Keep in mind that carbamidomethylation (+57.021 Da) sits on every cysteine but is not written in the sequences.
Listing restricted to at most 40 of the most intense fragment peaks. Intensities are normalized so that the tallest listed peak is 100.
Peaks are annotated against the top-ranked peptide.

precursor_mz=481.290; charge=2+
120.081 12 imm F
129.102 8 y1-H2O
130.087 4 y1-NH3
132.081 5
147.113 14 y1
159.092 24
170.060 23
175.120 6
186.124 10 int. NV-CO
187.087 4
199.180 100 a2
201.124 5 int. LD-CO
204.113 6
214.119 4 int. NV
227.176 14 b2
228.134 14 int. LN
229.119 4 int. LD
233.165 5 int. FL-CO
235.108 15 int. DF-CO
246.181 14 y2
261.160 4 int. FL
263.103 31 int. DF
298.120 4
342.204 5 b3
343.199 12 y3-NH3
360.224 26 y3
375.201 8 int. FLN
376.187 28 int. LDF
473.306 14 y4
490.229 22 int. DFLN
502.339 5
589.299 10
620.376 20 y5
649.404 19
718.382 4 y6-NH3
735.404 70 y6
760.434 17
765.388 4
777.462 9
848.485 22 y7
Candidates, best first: {"LLDFLNVK": "99%"}
PTMs: none | Chemical formula: C46H76N10O12 | Share of listed intensity explained: 78% | Cleavages seen: 7 of 7 | Source protein: Divergent protein kinase domain 2A (DIPK2A, Q8NDZ4) | Taxon: Homo sapiens | Neutral mass: 960.565 Da | Residues whose order the peaks leave open: none

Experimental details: Derived from Homo sapiens. Recorded for this sample: material: integrin adhesion complexes from keratinocytes; time: 72 h culture; extract: DTBP-crosslinked integrin adhesion complex isolation, in-gel trypsin digestion. The protease here was trypsin. Measured on Q Exactive HF.